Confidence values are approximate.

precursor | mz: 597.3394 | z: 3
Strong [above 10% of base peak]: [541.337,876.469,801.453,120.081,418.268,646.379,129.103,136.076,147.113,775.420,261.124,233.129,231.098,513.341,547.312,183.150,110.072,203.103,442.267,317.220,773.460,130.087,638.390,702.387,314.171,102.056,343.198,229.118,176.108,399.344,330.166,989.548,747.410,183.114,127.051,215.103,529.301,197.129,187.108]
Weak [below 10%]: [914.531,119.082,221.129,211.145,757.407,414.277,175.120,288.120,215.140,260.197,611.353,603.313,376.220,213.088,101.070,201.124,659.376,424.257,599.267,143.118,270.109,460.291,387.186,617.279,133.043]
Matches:
#1 KVDVVPYITEVETGIK: 0.99
Mods: none | Molecular formula: C82H136N18O26 | Calculated mass: 1788.9873 Da | Bond coverage: 13 of 15 | Source protein: Ig-like domain-containing protein (HMPREF9195_01375, A0AA87TGB8) | Residues whose order the peaks leave open: K1-D3
Fragment ions: immonium E = 102.056 | y1-18 = 129.103 | y1-17 = 130.087 | immonium Y = 136.076 | y1 = 147.113 | internal VD-28 = 187.108 | internal VP = 197.129 | y4-17^2 = 201.124 | internal TE-28 = 203.103 | b2-17 = 211.145 | internal TE-18 = 213.088 | internal VD = 215.103 | internal IT = 215.140 | internal EV = 229.118 | internal TE = 231.098 | internal PY-28 = 233.129 | y2 = 260.197 | internal PY = 261.124 | internal ETG-18 = 270.109 | internal ETG = 288.120 | internal VDV = 314.171 | y3 = 317.220 | internal TEV = 330.166 | b3 = 343.198 | internal VETG = 387.186 | y4 = 418.268 | b4-18 = 424.257 | b4 = 442.267 | a5 = 513.341 | y5-18 = 529.301 | b5 = 541.337 | y5 = 547.312 | b6 = 638.390 | y6 = 646.379 | y7-18 = 757.407 | a7 = 773.460 | y7 = 775.420 | b7 = 801.453 | y8 = 876.469 | b8 = 914.531 | y9 = 989.548

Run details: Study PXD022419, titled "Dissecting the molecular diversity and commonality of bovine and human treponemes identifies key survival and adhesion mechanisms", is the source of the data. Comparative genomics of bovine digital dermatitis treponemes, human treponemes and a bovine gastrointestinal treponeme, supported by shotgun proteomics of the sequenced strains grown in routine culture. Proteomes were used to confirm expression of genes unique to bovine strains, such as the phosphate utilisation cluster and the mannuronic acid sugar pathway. Sample conditions: organism: Treponema sp. T19; material: cell pellet. Digestion of the proteins employed trypsin. Measurements were performed with Q Exactive as the instrument.